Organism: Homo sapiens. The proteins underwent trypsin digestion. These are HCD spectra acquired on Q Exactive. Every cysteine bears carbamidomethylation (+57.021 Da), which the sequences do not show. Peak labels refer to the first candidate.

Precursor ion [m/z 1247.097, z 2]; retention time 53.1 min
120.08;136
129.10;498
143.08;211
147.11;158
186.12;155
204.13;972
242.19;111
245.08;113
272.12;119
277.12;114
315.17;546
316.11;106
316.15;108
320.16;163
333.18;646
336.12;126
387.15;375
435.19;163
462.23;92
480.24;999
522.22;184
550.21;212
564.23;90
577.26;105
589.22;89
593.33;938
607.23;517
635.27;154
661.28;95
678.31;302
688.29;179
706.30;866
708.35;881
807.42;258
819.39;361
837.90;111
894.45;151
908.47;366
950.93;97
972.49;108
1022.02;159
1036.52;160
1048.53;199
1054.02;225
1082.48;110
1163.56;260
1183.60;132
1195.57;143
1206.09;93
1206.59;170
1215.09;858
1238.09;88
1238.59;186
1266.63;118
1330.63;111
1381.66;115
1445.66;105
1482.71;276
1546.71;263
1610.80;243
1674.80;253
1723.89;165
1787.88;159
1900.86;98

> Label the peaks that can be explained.
* 147.11 = y1+ +K
* 204.13 = y2+ +G
* 333.18 = y3+ +E
* 480.24 = y4+ +F
* 593.33 = y5+ +L
* 708.35 = y6+ +D
* 807.42 = y7+ +V
* 908.47 = y8+ +T
* 1036.52 = y9+ +Q
* 1183.60 = y10+ +F
* 1330.63 = y11+ +M[+15.9949]
* 1445.66 = y12+ +D
* 1546.71 = y13+ +T
* 1674.80 = y14+ +K
* 837.90 = y14++
* 1787.88 = y15+ +I
* 894.45 = y15++
* 972.49 = y17++ +GV
* 1054.02 = y18++ +Y
* 143.08 = b2+ +AA
* 272.12 = b3+ +E
* 387.15 = b4+ +D
* 550.21 = b5+ +Y
* 607.23 = b6+ +G
* 706.30 = b7+ +V
* 819.39 = b8+ +I
* 1048.53 = b10+ +KT
* 1163.56 = b11+ +D
* 1900.86 = b17+
* 950.93 = b17++
* 129.10 = y1-H2O+
* 186.12 = y2-H2O+
* 315.17 = y3-H2O+
* 316.15 = y3-NH3+
* 462.23 = y4-H2O+
* 1266.63 = y11-CH4SO+
* 1381.66 = y12-CH4SO+
* 1482.71 = y13-CH4SO+
* 1610.80 = y14-CH4SO+
* 1723.89 = y15-CH4SO+
* 1022.02 = y18-CH4SO++
* 589.22 = b6-H2O+
* 688.29 = b7-H2O+
* 522.22 = a5+
* 678.31 = a7+
* 1215.09 = parent-CH4SO++
* 1238.09 = parent-H2O++
* 1238.59 = parent-NH3++
* 242.19 = int IK
* 245.08 = int ED
* 277.12 = int FE
* 316.11 = int AED
* 320.16 = int YGV
* 336.12 = int DYG
* 435.19 = int DYGV
* 120.08 = F immonium

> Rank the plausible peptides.
AAEDYGVIKTDM[+15.9949]FQTVDLFEGK [firm, 99%]

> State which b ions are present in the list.
b2, b3, b4, b5, b6, b7, b8, b10, b11 and b17.

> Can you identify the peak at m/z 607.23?
m/z 607.23, ion b6+, the first 6 residues (AAEDYG), charge 1+.

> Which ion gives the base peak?
The peak at m/z 480.24 belongs to y4+, i.e. the last 4 residues (FEGK), charge 1+.